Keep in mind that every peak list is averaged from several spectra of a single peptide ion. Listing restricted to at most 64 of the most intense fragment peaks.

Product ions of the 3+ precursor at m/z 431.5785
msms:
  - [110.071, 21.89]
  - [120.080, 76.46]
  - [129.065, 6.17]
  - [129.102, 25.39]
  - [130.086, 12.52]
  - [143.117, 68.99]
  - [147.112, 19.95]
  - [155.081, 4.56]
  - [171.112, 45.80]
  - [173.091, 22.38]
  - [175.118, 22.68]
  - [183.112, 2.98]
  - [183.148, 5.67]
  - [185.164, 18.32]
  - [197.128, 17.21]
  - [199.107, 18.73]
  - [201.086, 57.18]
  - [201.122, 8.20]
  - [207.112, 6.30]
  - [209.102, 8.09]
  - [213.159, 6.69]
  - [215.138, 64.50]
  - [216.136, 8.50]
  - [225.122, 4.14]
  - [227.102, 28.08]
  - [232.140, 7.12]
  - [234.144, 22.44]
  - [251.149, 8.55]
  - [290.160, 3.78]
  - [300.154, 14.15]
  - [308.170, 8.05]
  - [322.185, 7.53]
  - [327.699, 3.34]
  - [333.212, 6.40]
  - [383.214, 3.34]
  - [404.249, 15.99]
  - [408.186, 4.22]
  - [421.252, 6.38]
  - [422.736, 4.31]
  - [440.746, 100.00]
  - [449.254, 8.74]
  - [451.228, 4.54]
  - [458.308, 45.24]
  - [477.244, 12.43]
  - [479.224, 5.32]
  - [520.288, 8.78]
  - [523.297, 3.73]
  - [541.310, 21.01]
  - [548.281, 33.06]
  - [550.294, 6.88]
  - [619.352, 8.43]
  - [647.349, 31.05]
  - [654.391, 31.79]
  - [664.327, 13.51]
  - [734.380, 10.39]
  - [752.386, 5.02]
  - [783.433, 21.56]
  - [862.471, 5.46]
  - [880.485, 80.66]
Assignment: VAEIPELHAVSK
Confidence in the match: 99%
Mods: none | Chemical formula: C58H97N15O18 | Share of listed intensity explained: 67% | Cleavages seen: 10 of 11
Explained peaks: 110.071 [immonium H]; 129.102 [y(1)-H2O]; 130.086 [y(1)-NH3]; 143.117 [a(2)]; 147.112 [y(1)]; 171.112 [b(2)]; 173.091 [int AE-CO]; 199.107 [int PE-CO]; 201.086 [int AE]; 209.102 [int HA]; 216.136 [y(2)-H2O]; 227.102 [int PE]; 234.144 [y(2)]; 251.149 [int LH]; 300.154 [b(3)]; 308.170 [int HAV]; 322.185 [int LHA]; 327.699 [y(6)++]; 333.212 [y(3)]; 383.214 [y(7)-H2O++]; 404.249 [y(4)]; 421.252 [int LHAV]; 440.746 [y(8)++]; 451.228 [int ELHA]; 477.244 [int PELH]; 523.297 [y(5)-H2O]; 541.310 [y(5)]; 548.281 [int PELHA]; 647.349 [int PELHAV]; 654.391 [y(6)]; 783.433 [y(7)]; 862.471 [y(8)-H2O]; 880.485 [y(8)]

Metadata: Material from Escherichia coli was analysed. Fragmentation method: HCD.